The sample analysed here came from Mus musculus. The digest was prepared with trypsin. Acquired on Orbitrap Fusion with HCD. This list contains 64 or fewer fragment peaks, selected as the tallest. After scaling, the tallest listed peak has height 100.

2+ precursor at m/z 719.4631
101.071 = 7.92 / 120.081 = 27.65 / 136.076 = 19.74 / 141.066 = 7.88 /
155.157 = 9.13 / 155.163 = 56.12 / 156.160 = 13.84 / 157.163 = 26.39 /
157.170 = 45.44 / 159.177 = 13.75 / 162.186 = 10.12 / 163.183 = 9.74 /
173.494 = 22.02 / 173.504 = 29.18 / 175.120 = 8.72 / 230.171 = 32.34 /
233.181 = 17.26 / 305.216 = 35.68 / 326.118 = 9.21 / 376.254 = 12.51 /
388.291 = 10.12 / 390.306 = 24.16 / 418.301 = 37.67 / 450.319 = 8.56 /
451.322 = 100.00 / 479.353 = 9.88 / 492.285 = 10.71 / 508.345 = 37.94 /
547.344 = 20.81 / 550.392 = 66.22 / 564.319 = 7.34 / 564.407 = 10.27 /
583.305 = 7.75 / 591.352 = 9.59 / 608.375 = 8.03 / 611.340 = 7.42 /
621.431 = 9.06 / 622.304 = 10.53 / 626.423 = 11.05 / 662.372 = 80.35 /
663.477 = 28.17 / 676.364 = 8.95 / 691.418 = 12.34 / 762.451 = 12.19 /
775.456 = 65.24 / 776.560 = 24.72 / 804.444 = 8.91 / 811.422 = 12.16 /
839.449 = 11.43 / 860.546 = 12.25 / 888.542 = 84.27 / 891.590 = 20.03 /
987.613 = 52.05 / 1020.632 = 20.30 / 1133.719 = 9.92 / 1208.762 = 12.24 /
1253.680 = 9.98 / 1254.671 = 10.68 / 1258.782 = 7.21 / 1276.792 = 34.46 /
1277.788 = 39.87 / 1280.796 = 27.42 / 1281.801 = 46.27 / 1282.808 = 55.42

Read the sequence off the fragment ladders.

With a charge of 2+, the precursor at m/z 719.4631 amounts to 1436.912 Da as a neutral molecule.

Series: y; read from: C-terminus; start: water plus a proton (19.018):
y1 451.322: +432.304 = K(+304.21)
y2 550.392: +99.070 = V
y3 663.477: +113.085 = L/I
y4 776.560: +113.083 = L/I
y5 891.590: +115.030 = D
y6 1020.632: +129.042 = E
What remains between the final y ion and the whole peptide (MH+)? 417.29 = L/I with the terminal +304.21

b-ion series, N-terminus onward, starting at 1.007 (a proton):
b1 418.301: +417.294 = L/I with the terminal +304.21
b2 547.344: +129.043 = E
b3 662.372: +115.028 = D
b4 775.456: +113.084 = L/I
b5 888.542: +113.086 = L/I
b6 987.613: +99.071 = V
From: last b ion; to: whole peptide (MH+ - H2O); difference: 432.30 = K(+304.21)

The matched peptide is [TMTpro]-LEDLIVK[TMTpro], calculated mass 1436.910 Da. The steps do not tell L from I, so the letters chosen there are not shown by the ladders.

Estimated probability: 0.99
Annotated peaks:
- y1, 451.32
- y2, 550.39
- y3, 663.48
- y4, 776.56
- y5, 891.59
- y6, 1020.63
- b1, 418.30
- b2, 547.34
- b3, 662.37
- b4, 775.46
- b5, 888.54
- b6, 987.61
- a1, 390.31
- a5, 860.55
- tag ion, 305.22